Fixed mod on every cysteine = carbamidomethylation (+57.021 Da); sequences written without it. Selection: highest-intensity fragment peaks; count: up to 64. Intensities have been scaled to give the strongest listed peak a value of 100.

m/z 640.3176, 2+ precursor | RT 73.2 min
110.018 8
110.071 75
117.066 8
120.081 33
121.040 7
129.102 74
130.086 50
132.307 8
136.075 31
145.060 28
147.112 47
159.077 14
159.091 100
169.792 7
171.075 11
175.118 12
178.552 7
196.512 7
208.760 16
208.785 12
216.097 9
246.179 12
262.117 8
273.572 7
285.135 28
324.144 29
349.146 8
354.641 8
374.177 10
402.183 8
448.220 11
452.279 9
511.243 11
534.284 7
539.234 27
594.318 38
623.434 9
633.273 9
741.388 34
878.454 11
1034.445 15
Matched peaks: y1 147.112; y2 246.179; y5 594.318; y6 741.388; y7 878.454; b2 145.060; b3 216.097; b5 539.234; b9 1034.445; y1-H2O 129.102; y1-NH3 130.086; a2 117.066; a5 511.243; FN internal 262.117; HF internal 285.135; WH internal 324.144; SFNV internal 448.220; imm. H 110.071; imm. F 120.081; imm. W 159.091
Match: SGAWHFSFNVK
Match confidence: very strong, 99%
Monoisotopic mass: 1278.6146 Da
Mass error: +4.8 ppm
Matched intensity: 75%
Protein: FERM domain-containing protein (EPB41L3, A0ABI7W948)
Position in protein: 200-210
Protein's organism: Felis catus
Order not shown by the fragments: S1-G2, S7-N9

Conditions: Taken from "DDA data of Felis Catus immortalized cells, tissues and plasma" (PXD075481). Organism: Felis catus. Sample conditions: material: brain tissue; health: healthy. The protease here was trypsin. For these measurements the instrument was Q Exactive HF and fragmentation was done by HCD.